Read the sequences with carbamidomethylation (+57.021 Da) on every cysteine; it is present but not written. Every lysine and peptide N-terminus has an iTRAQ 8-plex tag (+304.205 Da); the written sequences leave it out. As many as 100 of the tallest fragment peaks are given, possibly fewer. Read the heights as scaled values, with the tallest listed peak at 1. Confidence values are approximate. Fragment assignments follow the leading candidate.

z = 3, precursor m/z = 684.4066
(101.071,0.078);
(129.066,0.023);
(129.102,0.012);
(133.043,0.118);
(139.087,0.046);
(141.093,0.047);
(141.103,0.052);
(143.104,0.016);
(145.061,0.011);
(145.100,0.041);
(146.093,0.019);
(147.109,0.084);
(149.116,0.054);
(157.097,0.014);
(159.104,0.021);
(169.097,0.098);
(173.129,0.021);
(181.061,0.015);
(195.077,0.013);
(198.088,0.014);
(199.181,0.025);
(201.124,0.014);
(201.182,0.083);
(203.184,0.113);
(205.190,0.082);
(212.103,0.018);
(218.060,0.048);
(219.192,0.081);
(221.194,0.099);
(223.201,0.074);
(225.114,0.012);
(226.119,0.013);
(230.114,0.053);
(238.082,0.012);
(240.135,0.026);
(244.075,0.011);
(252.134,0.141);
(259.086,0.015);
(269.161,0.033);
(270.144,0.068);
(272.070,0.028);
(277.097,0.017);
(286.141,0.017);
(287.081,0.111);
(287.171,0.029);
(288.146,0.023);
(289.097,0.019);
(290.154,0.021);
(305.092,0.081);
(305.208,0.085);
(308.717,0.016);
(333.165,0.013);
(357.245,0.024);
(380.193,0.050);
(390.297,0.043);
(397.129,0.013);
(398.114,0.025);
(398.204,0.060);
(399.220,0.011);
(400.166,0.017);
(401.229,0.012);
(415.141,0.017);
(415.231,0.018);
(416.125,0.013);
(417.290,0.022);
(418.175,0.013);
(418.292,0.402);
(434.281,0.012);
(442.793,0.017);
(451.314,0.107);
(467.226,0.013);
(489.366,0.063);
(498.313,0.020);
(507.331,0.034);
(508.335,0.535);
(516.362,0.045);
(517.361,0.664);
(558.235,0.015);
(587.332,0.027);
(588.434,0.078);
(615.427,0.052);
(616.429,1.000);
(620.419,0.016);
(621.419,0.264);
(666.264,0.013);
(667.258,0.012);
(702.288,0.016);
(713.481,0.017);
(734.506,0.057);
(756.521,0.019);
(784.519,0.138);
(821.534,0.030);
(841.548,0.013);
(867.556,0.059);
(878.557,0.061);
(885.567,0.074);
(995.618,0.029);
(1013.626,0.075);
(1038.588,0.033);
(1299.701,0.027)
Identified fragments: 451.314 [y1+ +K], 508.335 [y2+ +G], 621.419 [y3+ +I], 734.506 [y4+ +L], 821.534 [y5+ +S], 878.557 [y6+ +G], 1038.588 [y7+ +C], 418.292 [b1+ +L], 517.361 [b2+ +V], 616.429 [b3+ +V], 713.481 [b4+ +P], 784.519 [b5+ +A], 885.567 [b6+ +T], 1013.626 [b7+ +Q], 434.281 [y1-NH3+], 867.556 [b6-H2O+], 995.618 [b7-H2O+], 1299.701 [b10-H2O+], 390.297 [a1+], 489.366 [a2+], 588.434 [a3+], 756.521 [a5+], 141.103 [int(PA-CO)], 145.061 [int(GS)], 169.097 [int(PA)], 173.129 [int(SL-CO)], 201.124 [int(SL)], 212.103 [int(TQ-H2O)], 218.060 [int(CG)], 230.114 [int(TQ)], 252.134 [int(PAT-H2O)], 270.144 [int(PAT)], 287.081 [int(CGS-H2O)], 305.092 [int(CGS)], 418.175 [int(CGSL)], 101.071 [Q immonium], 133.043 [C(cam) immonium], 305.208 [whole tag]
Interpretation: LVVPATQCGSLIGK
ID confidence: very high, 99%
Other contenders: none
PTMs: only the fixed ones
Observed mass: 2050.198 Da
Residues the ladder does not order: none

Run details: The sample comes from Capra hircus. Sample conditions: strain: Anhui white goat; material: ovary; itraq mix: prepubertal and pubertal ovaries. Protease: trypsin. Which instrument? Q Exactive HF.